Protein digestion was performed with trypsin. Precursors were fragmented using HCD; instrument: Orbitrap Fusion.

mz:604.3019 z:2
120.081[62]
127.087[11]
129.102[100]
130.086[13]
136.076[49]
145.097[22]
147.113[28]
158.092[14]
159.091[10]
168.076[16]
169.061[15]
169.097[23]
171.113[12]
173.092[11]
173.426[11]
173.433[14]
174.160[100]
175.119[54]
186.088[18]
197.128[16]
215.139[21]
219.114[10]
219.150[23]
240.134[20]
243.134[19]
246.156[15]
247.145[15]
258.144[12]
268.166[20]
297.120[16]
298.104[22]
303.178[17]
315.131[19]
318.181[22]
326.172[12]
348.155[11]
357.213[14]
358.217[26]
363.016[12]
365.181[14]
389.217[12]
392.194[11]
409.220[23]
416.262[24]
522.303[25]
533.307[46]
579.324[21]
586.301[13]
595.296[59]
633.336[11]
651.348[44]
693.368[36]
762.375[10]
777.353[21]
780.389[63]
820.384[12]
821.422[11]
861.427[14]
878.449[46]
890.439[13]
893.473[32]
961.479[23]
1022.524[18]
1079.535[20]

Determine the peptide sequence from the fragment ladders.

The precursor, m/z 604.3019 with charge state 2+, has neutral mass 1206.589 Da.

y series read C-terminus first; origin at water plus a proton (19.018):
y1 175.119: +156.101 = R
y2 246.156: +71.037 = A
y3 409.220: +163.064 = Y
y4 522.303: +113.083 = L/I
y5 651.348: +129.045 = E
y6 780.389: +129.041 = E
y7 893.473: +113.084 = L/I
y8 1022.524: +129.051 = E
y9 1079.535: +57.011 = G
Whole peptide (MH+) minus the last y ion: 128.06 = Q

We read the b series from the N-terminus, starting from a proton (1.007):
b2 186.088: +185.081 = a mass that would fit A + N, or G + Q
b3 315.131: +129.043 = E

Sequence matched: QGELEEIYAR (theoretical mass 1206.588 Da). Note that the steps do not separate L from I.

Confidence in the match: 0.99
Peak identities: 136.076 [Imm-Y]; 158.092 [a2+]; 168.076 [b2-H2O+]; 169.061 [b2-NH3+]; 175.119 [y1+]; 186.088 [b2+]; 246.156 [y2+]; 297.120 [b3-H2O+]; 298.104 [b3-NH3+]; 315.131 [b3+]; 392.194 [y3-NH3+]; 409.220 [y3+]; 522.303 [y4+]; 595.296 [p-H2O++]; 633.336 [y5-H2O+]; 651.348 [y5+]; 762.375 [y6-H2O+]; 780.389 [y6+]; 893.473 [y7+]; 1022.524 [y8+]; 1079.535 [y9+]